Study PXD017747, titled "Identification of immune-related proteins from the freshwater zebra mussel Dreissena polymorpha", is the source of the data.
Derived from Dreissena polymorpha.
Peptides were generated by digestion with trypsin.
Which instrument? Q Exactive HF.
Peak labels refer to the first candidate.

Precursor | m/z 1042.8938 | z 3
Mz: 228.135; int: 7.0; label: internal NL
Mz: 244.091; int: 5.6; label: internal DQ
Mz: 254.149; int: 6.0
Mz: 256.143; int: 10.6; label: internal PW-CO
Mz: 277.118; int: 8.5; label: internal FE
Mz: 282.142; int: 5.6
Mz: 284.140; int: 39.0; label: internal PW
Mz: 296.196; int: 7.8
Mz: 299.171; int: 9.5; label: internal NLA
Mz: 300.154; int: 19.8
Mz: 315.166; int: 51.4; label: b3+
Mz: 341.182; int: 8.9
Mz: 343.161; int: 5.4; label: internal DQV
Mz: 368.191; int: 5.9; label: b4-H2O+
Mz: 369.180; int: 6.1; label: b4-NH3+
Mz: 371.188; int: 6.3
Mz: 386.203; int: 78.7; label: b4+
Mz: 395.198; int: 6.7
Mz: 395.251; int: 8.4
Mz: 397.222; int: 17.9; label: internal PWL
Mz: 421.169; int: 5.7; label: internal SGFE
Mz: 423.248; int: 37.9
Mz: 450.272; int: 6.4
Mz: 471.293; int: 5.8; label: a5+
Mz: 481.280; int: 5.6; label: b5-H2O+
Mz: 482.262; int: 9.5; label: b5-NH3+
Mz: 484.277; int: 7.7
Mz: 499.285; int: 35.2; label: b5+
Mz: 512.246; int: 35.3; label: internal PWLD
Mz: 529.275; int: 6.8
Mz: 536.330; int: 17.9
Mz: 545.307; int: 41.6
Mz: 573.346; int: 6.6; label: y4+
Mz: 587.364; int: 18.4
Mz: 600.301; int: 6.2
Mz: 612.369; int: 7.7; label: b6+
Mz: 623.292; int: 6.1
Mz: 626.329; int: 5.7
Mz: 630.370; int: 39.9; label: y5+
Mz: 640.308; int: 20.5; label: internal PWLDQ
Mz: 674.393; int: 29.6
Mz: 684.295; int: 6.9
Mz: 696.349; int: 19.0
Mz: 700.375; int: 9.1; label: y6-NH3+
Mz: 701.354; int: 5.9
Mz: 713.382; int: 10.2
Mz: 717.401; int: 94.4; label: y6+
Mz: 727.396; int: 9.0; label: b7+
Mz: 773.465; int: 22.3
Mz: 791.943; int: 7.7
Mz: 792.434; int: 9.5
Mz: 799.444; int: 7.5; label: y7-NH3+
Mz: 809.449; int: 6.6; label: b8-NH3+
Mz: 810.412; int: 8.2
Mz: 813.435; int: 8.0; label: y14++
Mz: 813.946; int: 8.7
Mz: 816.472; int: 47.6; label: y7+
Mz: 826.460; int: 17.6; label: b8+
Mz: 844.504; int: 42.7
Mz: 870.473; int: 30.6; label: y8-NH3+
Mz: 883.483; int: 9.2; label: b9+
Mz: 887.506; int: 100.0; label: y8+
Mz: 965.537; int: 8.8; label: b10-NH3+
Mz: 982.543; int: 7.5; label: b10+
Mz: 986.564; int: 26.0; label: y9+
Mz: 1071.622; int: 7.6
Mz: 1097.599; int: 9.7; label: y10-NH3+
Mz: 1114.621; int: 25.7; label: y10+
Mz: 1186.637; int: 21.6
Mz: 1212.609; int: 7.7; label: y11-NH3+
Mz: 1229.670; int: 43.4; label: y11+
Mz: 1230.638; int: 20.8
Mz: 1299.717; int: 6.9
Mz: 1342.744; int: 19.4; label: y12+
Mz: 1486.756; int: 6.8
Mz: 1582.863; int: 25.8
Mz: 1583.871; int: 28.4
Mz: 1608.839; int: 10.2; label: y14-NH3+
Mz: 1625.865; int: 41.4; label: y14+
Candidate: SNLAIIDVGVVSGFEPWLDQVAVSGNLK(carb)R
Match confidence: 0.90
Modified residues: carbamylation on K28; Elemental formula: C140H224N38O43; Monoisotopic mass: 3125.6509 Da; Matched intensity: 65%; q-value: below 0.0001